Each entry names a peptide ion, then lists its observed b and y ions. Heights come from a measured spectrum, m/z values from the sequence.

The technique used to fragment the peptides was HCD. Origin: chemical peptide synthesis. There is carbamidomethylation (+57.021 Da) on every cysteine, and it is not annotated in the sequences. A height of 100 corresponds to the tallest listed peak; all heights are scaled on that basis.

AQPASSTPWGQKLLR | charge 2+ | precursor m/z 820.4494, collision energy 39
- mz = 175.1190; intensity = 27; ann = y1
- mz = 200.1030; intensity = 32; ann = b2
- mz = 288.2030; intensity = 7; ann = y2
- mz = 297.1557; intensity = 8; ann = b3
- mz = 401.2871; intensity = 7; ann = y3
- mz = 450.7743; intensity = 4; ann = y7²⁺
- mz = 499.3007; intensity = 8; ann = y8²⁺
- mz = 529.3820; intensity = 6; ann = y4
- mz = 657.4406; intensity = 4; ann = y5
- mz = 714.4621; intensity = 26; ann = y6
- mz = 720.9016; intensity = 3; ann = y13²⁺
- mz = 900.5414; intensity = 10; ann = y7
- mz = 997.5942; intensity = 100; ann = y8
- mz = 1098.6418; intensity = 10; ann = y9
- mz = 1185.6738; intensity = 12; ann = y10
- mz = 1272.7059; intensity = 23; ann = y11
- mz = 1343.7430; intensity = 12; ann = y12
- mz = 1440.7958; intensity = 27; ann = y13

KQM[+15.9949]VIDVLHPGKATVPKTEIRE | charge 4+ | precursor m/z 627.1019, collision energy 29
- mz = 148.0604; intensity = 17; ann = y1
- mz = 304.1616; intensity = 9; ann = y2
- mz = 417.2456; intensity = 13; ann = y3
- mz = 436.7455; intensity = 57; ann = y7²⁺
- mz = 475.9402; intensity = 17; ann = y13³⁺
- mz = 521.6265; intensity = 17; ann = y14³⁺
- mz = 540.7972; intensity = 26; ann = b9²⁺
- mz = 546.2882; intensity = 9; ann = y4
- mz = 589.3235; intensity = 13; ann = b10²⁺
- mz = 592.3440; intensity = 13; ann = y16³⁺
- mz = 616.3487; intensity = 9; ann = b5
- mz = 620.3572; intensity = 9; ann = b17³⁺
- mz = 647.3359; intensity = 30; ann = y5
- mz = 664.8802; intensity = 4; ann = y12²⁺
- mz = 668.3810; intensity = 4; ann = y18³⁺
- mz = 713.4066; intensity = 100; ann = y13²⁺
- mz = 731.3756; intensity = 17; ann = b6
- mz = 750.4156; intensity = 9; ann = y20³⁺
- mz = 775.4308; intensity = 9; ann = y6
- mz = 781.9361; intensity = 13; ann = y14²⁺
- mz = 793.1018; intensity = 4; ann = y21³⁺
- mz = 817.4584; intensity = 17; ann = b15²⁺
- mz = 830.4440; intensity = 9; ann = b7
- mz = 872.4836; intensity = 39; ann = y7
- mz = 943.5281; intensity = 22; ann = b8
- mz = 945.5258; intensity = 9; ann = y17²⁺

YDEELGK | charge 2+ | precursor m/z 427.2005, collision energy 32
- mz = 147.1128; intensity = 27; ann = y1
- mz = 204.1343; intensity = 81; ann = y2
- mz = 279.0975; intensity = 22; ann = b2
- mz = 317.2183; intensity = 62; ann = y3
- mz = 408.1401; intensity = 8; ann = b3
- mz = 446.2609; intensity = 22; ann = y4
- mz = 537.1827; intensity = 2; ann = b4
- mz = 575.3035; intensity = 46; ann = y5
- mz = 690.3304; intensity = 100; ann = y6

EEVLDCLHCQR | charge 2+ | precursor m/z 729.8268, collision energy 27
- mz = 175.1190; intensity = 11; ann = y1
- mz = 259.0925; intensity = 56; ann = b2
- mz = 303.1775; intensity = 13; ann = y2
- mz = 358.1609; intensity = 53; ann = b3
- mz = 437.1945; intensity = 23; ann = y6²⁺
- mz = 463.2082; intensity = 68; ann = y3
- mz = 494.7080; intensity = 25; ann = y7²⁺
- mz = 551.2501; intensity = 62; ann = y8²⁺
- mz = 600.2671; intensity = 78; ann = y4
- mz = 600.7842; intensity = 56; ann = y9²⁺
- mz = 713.3511; intensity = 23; ann = y5
- mz = 873.3818; intensity = 54; ann = y6
- mz = 988.4088; intensity = 100; ann = y7
- mz = 996.4455; intensity = 10; ann = b8
- mz = 1101.4928; intensity = 72; ann = y8
- mz = 1200.5613; intensity = 13; ann = y9

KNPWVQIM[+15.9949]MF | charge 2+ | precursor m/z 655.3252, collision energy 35
- mz = 166.0863; intensity = 100; ann = y1
- mz = 243.1452; intensity = 25; ann = b2
- mz = 297.1267; intensity = 42; ann = y2
- mz = 340.1979; intensity = 5; ann = b3
- mz = 377.2057; intensity = 29; ann = b6²⁺
- mz = 433.7478; intensity = 9; ann = b7²⁺
- mz = 444.1621; intensity = 29; ann = y3
- mz = 507.2655; intensity = 10; ann = b8²⁺
- mz = 526.2772; intensity = 15; ann = b4
- mz = 557.2462; intensity = 4; ann = y4
- mz = 625.3456; intensity = 40; ann = b5
- mz = 685.3048; intensity = 5; ann = y5
- mz = 753.4042; intensity = 55; ann = b6
- mz = 866.4883; intensity = 47; ann = b7
- mz = 1013.5237; intensity = 22; ann = b8

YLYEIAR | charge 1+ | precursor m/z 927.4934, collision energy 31
- mz = 175.1190; intensity = 100; ann = y1
- mz = 246.1561; intensity = 22; ann = y2
- mz = 277.1547; intensity = 82; ann = b2
- mz = 359.2401; intensity = 76; ann = y3
- mz = 440.2180; intensity = 53; ann = b3
- mz = 569.2606; intensity = 94; ann = b4
- mz = 682.3447; intensity = 18; ann = b5

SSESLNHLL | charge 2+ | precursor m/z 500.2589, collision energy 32
- mz = 132.1019; intensity = 44; ann = y1
- mz = 175.0713; intensity = 87; ann = b2
- mz = 245.1860; intensity = 18; ann = y2
- mz = 304.1139; intensity = 15; ann = b3
- mz = 378.1696; intensity = 6; ann = b7²⁺
- mz = 382.2449; intensity = 55; ann = y3
- mz = 391.1460; intensity = 8; ann = b4
- mz = 496.2878; intensity = 56; ann = y4
- mz = 609.3719; intensity = 23; ann = y5
- mz = 696.4039; intensity = 100; ann = y6
- mz = 755.3318; intensity = 9; ann = b7
- mz = 825.4465; intensity = 63; ann = y7
- mz = 912.4785; intensity = 16; ann = y8

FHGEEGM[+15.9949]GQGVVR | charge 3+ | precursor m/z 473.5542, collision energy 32
- mz = 175.1190; intensity = 21; ann = y1
- mz = 274.1874; intensity = 17; ann = y2
- mz = 285.1346; intensity = 35; ann = b2
- mz = 329.1350; intensity = 3; ann = b6²⁺
- mz = 342.1561; intensity = 4; ann = b3
- mz = 373.2558; intensity = 9; ann = y3
- mz = 402.6527; intensity = 6; ann = b7²⁺
- mz = 430.2773; intensity = 100; ann = y4
- mz = 471.1987; intensity = 6; ann = b4
- mz = 558.3358; intensity = 13; ann = y5
- mz = 600.2413; intensity = 4; ann = b5
- mz = 615.3573; intensity = 39; ann = y6
- mz = 657.2627; intensity = 36; ann = b6
- mz = 804.2981; intensity = 5; ann = b7
- mz = 861.3196; intensity = 2; ann = b8

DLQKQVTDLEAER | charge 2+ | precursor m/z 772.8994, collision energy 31
- mz = 175.1190; intensity = 30; ann = y1
- mz = 229.1183; intensity = 34; ann = b2
- mz = 357.1768; intensity = 28; ann = b3
- mz = 375.1987; intensity = 17; ann = y3
- mz = 485.2718; intensity = 8; ann = b4
- mz = 504.2412; intensity = 7; ann = y4
- mz = 594.8146; intensity = 52; ann = y10²⁺
- mz = 613.3304; intensity = 28; ann = b5
- mz = 617.3253; intensity = 37; ann = y5
- mz = 621.3223; intensity = 7; ann = b11²⁺
- mz = 658.8439; intensity = 16; ann = y11²⁺
- mz = 712.3988; intensity = 16; ann = b6
- mz = 715.3859; intensity = 15; ann = y12²⁺
- mz = 732.3522; intensity = 19; ann = y6
- mz = 833.4000; intensity = 65; ann = y7
- mz = 928.4734; intensity = 9; ann = b8
- mz = 932.4683; intensity = 79; ann = y8
- mz = 1060.5270; intensity = 100; ann = y9
- mz = 1170.6001; intensity = 6; ann = b10
- mz = 1188.6219; intensity = 39; ann = y10

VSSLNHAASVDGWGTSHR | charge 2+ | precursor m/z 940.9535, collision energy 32
- mz = 175.1190; intensity = 23; ann = y1
- mz = 187.1077; intensity = 2; ann = b2
- mz = 274.1397; intensity = 6; ann = b3
- mz = 312.1779; intensity = 5; ann = y2
- mz = 387.2238; intensity = 2; ann = b4
- mz = 399.2099; intensity = 7; ann = y3
- mz = 500.2576; intensity = 5; ann = y4
- mz = 501.2667; intensity = 7; ann = b5
- mz = 557.2791; intensity = 18; ann = y5
- mz = 622.2944; intensity = 2; ann = y12²⁺
- mz = 638.3256; intensity = 31; ann = b6
- mz = 690.8238; intensity = 33; ann = y13²⁺
- mz = 691.3284; intensity = 12; ann = b14²⁺
- mz = 709.3628; intensity = 36; ann = b7
- mz = 743.3583; intensity = 5; ann = y6
- mz = 747.8453; intensity = 17; ann = y14²⁺
- mz = 780.3999; intensity = 21; ann = b8
- mz = 800.3798; intensity = 98; ann = y7
- mz = 804.3873; intensity = 8; ann = y15²⁺
- mz = 847.9033; intensity = 10; ann = y16²⁺
- mz = 867.4319; intensity = 8; ann = b9
- mz = 891.4193; intensity = 13; ann = y17²⁺
- mz = 915.4067; intensity = 33; ann = y8
- mz = 966.5003; intensity = 4; ann = b10
- mz = 1014.4752; intensity = 21; ann = y9
- mz = 1081.5272; intensity = 17; ann = b11
- mz = 1101.5072; intensity = 59; ann = y10
- mz = 1138.5487; intensity = 3; ann = b12
- mz = 1172.5443; intensity = 100; ann = y11
- mz = 1243.5814; intensity = 96; ann = y12
- mz = 1324.6281; intensity = 3; ann = b13
- mz = 1380.6404; intensity = 30; ann = y13
- mz = 1381.6495; intensity = 7; ann = b14
- mz = 1494.6832; intensity = 19; ann = y14
- mz = 1706.7881; intensity = 2; ann = b17

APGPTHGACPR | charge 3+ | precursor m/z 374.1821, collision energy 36
- mz = 169.0972; intensity = 4; ann = b2
- mz = 175.1190; intensity = 6; ann = y1
- mz = 272.1717; intensity = 11; ann = y2
- mz = 349.1636; intensity = 50; ann = y6²⁺
- mz = 399.6874; intensity = 4; ann = y7²⁺
- mz = 432.2024; intensity = 9; ann = y3
- mz = 448.2138; intensity = 7; ann = y8²⁺
- mz = 476.7245; intensity = 19; ann = y9²⁺
- mz = 503.2395; intensity = 17; ann = y4
- mz = 560.2609; intensity = 100; ann = y5
- mz = 697.3198; intensity = 32; ann = y6
- mz = 798.3676; intensity = 22; ann = y7
- mz = 952.4418; intensity = 3; ann = y9

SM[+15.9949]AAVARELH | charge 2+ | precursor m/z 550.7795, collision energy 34
- mz = 156.0768; intensity = 100; ann = y1
- mz = 235.0747; intensity = 28; ann = b2
- mz = 269.1608; intensity = 6; ann = y2
- mz = 306.1118; intensity = 19; ann = b3
- mz = 377.1489; intensity = 7; ann = b4
- mz = 398.2272; intensity = 3; ann = y7²⁺
- mz = 416.7027; intensity = 3; ann = b8²⁺
- mz = 433.7458; intensity = 7; ann = y8²⁺
- mz = 507.2635; intensity = 5; ann = y9²⁺
- mz = 554.3045; intensity = 4; ann = y4
- mz = 625.3416; intensity = 22; ann = y5
- mz = 724.4100; intensity = 24; ann = y6
- mz = 795.4471; intensity = 28; ann = y7
- mz = 832.3982; intensity = 5; ann = b8
- mz = 866.4843; intensity = 47; ann = y8
- mz = 945.4822; intensity = 19; ann = b9

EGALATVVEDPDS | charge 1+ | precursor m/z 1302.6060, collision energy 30
- mz = 258.1085; intensity = 39; ann = b3
- mz = 318.1296; intensity = 100; ann = y3
- mz = 371.1925; intensity = 26; ann = b4
- mz = 433.1565; intensity = 38; ann = y4
- mz = 442.2296; intensity = 33; ann = b5
- mz = 543.2773; intensity = 42; ann = b6
- mz = 642.3457; intensity = 44; ann = b7
- mz = 741.4141; intensity = 12; ann = b8